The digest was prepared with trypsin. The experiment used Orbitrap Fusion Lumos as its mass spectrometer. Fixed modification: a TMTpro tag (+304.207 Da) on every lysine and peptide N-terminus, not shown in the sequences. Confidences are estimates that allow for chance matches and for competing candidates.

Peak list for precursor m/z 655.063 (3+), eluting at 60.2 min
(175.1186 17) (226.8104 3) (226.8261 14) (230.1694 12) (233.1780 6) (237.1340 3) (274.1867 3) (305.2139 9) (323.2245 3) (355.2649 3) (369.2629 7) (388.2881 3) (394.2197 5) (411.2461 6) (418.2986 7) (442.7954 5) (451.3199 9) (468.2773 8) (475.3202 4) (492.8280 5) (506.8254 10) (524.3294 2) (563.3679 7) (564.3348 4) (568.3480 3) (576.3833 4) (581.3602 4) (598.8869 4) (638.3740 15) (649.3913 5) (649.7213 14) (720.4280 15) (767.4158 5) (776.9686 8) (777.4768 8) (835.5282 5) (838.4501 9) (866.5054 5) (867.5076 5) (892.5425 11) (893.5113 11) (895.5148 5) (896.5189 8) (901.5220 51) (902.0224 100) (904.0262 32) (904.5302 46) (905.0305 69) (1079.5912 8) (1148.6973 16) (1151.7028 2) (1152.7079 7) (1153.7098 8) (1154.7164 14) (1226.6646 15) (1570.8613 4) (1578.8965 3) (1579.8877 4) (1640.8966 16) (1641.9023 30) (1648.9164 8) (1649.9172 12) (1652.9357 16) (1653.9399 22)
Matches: {"KFQLAENIHVR": "99%"}
Modifications: only the fixed ones; Formula: C77[13C]14H149N21[15N]4O22; Theoretical neutral mass: 1962.1660 Da
Matched peaks:
  175.1186 y1
  274.1867 y2
  305.2139 whole tag
  369.2629 b1^2+
  394.2197 y3-NH3
  411.2461 y3
  442.7954 b2^2+
  506.8254 b3^2+
  524.3294 y4
  563.3679 b4^2+
  598.8869 b5^2+
  638.3740 y5
  649.3913 precursor-NH3^3+
  720.4280 b7^2+
  767.4158 y6
  776.9686 b8^2+
  777.4768 b8^2+ M+1
  838.4501 y7
  1079.5912 y9
  1226.6646 y10